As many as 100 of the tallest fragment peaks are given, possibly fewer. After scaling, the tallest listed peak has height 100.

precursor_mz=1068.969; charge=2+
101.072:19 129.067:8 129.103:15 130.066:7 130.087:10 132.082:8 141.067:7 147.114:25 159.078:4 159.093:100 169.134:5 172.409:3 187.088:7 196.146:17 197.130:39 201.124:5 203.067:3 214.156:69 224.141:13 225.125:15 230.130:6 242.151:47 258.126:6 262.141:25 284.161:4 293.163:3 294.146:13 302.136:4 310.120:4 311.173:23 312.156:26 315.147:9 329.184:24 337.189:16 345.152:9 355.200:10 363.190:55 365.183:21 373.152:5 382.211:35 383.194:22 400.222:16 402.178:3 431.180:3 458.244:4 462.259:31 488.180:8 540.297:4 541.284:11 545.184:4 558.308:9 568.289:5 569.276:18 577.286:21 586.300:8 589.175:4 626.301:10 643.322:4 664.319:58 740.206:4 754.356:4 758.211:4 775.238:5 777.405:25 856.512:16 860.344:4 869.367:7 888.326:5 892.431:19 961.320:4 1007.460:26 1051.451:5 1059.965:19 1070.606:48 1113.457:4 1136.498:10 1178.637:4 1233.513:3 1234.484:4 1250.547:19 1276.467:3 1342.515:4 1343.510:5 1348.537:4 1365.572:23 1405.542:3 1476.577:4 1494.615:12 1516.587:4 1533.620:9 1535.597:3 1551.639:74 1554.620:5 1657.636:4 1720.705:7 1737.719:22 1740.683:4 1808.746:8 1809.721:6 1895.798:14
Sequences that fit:
1) QLSAWGEDNEDDISDVTDK, 99%
Modifications: none
From protein: Lipid-binding protein (PIL1, A0A1D8PDD1)
Residues: 85-103
Precursor neutral mass: 2135.923 Da
Order not shown by the fragments: Q1-L2
Peaks accounted for: 147.11 -> y1; 262.14 -> y2; 363.19 -> y3; 462.26 -> y4; 577.29 -> y5; 664.32 -> y6; 777.41 -> y7; 892.43 -> y8; 1007.46 -> y9; 1136.50 -> y10; 1250.55 -> y11; 1365.57 -> y12; 1494.62 -> y13; 1551.64 -> y14; 1737.72 -> y15; 869.37 -> y15(2+); 1808.75 -> y16; 1895.80 -> y17; 242.15 -> b2; 329.18 -> b3; 400.22 -> b4; 586.30 -> b5; 643.32 -> b6; 129.10 -> y1-H2O; 130.09 -> y1-NH3; 1233.51 -> y11-NH3; 1348.54 -> y12-NH3; 1533.62 -> y14-H2O; 1720.71 -> y15-NH3; 224.14 -> b2-H2O; 225.13 -> b2-NH3; 311.17 -> b3-H2O; 312.16 -> b3-NH3; 382.21 -> b4-H2O; 383.19 -> b4-NH3; 568.29 -> b5-H2O; 569.28 -> b5-NH3; 626.30 -> b6-NH3; 754.36 -> b7-H2O; 1113.46 -> b10-NH3; 1342.52 -> b12-H2O; 1343.51 -> b12-NH3; 101.07 -> a1; 214.16 -> a2; 558.31 -> a5; 1059.97 -> prec-H2O(2+); 141.07 -> internal-SA-H2O; 159.08 -> internal-SA; 201.12 -> internal-LS; 203.07 -> internal-SD; 230.13 -> internal-AW-CO; 258.13 -> internal-AW; 302.14 -> internal-SDV; 315.15 -> internal-AWG; 373.15 -> internal-WGE; 402.18 -> internal-SAWG; 431.18 -> internal-DDIS; 458.24 -> internal-LSAW; 488.18 -> internal-WGED; 159.09 -> Imm-W

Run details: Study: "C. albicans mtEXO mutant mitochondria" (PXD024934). The analysed material came from Candida albicans. Recorded for this sample: material: isolated mitochondria; extract: FASP trypsin digest. The peptides result from digestion with trypsin. The fragmentation method was HCD, and the measurements were made on LTQ Orbitrap Elite.